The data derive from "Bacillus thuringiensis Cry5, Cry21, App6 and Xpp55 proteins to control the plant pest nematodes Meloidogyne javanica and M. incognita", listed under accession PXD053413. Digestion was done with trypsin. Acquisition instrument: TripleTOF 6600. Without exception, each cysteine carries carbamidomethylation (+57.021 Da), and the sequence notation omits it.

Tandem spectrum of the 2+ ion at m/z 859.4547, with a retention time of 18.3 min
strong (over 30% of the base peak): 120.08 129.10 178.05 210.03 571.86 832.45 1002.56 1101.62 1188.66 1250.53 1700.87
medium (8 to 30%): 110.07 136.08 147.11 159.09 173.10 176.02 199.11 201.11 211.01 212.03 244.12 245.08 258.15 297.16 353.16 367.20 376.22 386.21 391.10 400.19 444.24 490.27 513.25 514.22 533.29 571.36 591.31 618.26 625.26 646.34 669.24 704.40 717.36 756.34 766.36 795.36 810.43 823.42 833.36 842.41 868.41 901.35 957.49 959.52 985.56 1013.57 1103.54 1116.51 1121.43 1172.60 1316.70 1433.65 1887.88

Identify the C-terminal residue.
Lysine (K)

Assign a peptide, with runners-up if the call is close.
- LSNSQSVGIQITNQTK (prob. 99%)

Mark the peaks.
147.11 is y1+, 376.22 is y3+, 490.27 is y4+, 591.31 is y5+, 704.40 is y6+, 832.45 is y7+, 1002.56 is y9+, 1101.62 is y10+, 1188.66 is y11+, 1316.70 is y12+, 129.10 is y1-H2O+, 297.16 is b3-H2O+